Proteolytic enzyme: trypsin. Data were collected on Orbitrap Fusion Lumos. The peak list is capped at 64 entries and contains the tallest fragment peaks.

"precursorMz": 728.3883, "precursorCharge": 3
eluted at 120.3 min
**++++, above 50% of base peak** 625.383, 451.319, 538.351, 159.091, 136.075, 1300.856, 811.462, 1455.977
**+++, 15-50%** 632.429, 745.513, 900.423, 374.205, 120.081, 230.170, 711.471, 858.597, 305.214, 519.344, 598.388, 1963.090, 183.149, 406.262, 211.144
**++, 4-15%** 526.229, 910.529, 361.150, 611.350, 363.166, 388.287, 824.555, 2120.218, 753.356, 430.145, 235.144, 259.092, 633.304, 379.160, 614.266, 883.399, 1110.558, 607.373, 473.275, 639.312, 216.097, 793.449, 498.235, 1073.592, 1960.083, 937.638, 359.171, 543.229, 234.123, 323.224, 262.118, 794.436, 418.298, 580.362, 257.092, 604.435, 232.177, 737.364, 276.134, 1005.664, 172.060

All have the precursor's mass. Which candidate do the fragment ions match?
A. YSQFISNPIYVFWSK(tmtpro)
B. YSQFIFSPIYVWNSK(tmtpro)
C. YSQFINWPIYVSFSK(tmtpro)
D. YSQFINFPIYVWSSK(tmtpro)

Option D: YSQFINFPIYVWSSK(tmtpro). Matches (b and y ions) = 5 for A, 5 for B, 6 for C and 12 for D.

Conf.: very strong, 99%
Fragment matches: 451.319: y_1; 538.351: y_2; 625.383: y_3; 811.462: y_4; 910.529: y_5; 1073.592: y_6; 379.160: b_3; 526.229: b_4; 639.312: b_5; 753.356: b_6; 900.423: b_7; 1110.558: b_9; 607.373: y_3-18; 793.449: y_4-18; 794.436: y_4-17; 361.150: b_3-18; 883.399: b_7-17; 498.235: a_4; 183.149: internal PI-28; 211.144: internal PI; 216.097: internal SQ; 234.123: internal NF-28; 262.118: internal NF; 276.134: internal QF; 359.171: internal NFP; 363.166: internal SQF; 374.205: internal PIY; 473.275: internal PIYV; 120.081: Imm-F; 136.075: Imm-Y; 159.091: Imm-W; 305.214: whole tag